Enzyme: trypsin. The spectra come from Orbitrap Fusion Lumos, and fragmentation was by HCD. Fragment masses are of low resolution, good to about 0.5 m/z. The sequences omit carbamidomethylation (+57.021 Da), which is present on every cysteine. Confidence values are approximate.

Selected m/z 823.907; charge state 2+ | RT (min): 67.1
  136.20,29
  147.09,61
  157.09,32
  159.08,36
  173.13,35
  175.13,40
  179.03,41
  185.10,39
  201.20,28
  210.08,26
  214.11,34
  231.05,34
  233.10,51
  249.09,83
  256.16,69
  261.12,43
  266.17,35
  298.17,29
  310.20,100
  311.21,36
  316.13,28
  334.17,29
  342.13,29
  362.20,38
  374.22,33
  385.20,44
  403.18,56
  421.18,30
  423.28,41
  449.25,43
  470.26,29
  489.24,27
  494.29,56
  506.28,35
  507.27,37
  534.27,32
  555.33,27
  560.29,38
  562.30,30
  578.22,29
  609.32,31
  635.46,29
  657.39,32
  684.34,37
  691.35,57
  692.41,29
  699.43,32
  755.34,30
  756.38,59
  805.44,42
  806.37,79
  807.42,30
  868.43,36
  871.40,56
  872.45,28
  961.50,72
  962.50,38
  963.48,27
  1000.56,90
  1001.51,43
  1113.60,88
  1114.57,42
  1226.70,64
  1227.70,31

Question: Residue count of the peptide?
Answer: 14 residues long.

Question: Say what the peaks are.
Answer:
147.09,y1
310.20,y2
423.28,y3
494.29,y4
609.32,y5
756.38,y6
871.40,y7
1000.56,y8
1113.60,y9
1226.70,y10
173.13,b2
421.18,b4
534.27,b5
256.16,b3-H2O
403.18,b4-H2O
136.20,imm. Y
872.45,y7 13C
1001.51,y8 13C
1114.57,y9 13C
1227.70,y10 13C

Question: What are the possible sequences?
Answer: ATTM[Oxidation]LLEDFDALYK
Confidence: firm